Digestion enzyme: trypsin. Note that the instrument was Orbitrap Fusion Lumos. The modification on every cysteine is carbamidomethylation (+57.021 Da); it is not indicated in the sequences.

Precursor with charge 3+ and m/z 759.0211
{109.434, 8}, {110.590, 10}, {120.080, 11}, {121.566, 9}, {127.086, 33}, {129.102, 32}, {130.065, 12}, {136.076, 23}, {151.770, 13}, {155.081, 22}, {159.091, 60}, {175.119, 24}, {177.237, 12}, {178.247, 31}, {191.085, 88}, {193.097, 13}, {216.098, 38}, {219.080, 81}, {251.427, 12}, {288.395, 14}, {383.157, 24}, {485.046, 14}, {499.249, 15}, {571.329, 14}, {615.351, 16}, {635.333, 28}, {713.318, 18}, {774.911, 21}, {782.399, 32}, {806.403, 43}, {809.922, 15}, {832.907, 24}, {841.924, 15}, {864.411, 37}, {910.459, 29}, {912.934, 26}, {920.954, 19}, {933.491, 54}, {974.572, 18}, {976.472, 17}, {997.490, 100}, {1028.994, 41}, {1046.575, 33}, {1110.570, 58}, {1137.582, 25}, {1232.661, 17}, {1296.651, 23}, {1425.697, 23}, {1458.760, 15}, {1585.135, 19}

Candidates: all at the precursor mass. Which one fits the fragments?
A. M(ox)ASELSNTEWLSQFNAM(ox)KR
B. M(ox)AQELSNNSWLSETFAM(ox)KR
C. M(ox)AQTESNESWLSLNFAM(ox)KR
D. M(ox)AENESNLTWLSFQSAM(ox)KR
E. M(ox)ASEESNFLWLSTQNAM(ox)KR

Option A: M(ox)ASELSNTEWLSQFNAM(ox)KR.

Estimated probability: 0.99
Assignments: {"120.080": "imm F", "155.081": "b2-CH4SO", "159.091": "imm W", "175.119": "y1", "191.085": "a2", "216.098": "internal NT", "219.080": "b2", "499.249": "y8^2", "571.329": "y5-CH4SO", "635.333": "y5", "782.399": "y6", "864.411": "y14^2", "910.459": "y7", "920.954": "y15^2", "933.491": "y8-CH4SO", "976.472": "y16-H2O^2", "997.490": "y8", "1028.994": "y17^2", "1046.575": "y9-CH4SO", "1110.570": "y9", "1232.661": "y10-CH4SO", "1296.651": "y10", "1425.697": "y11"}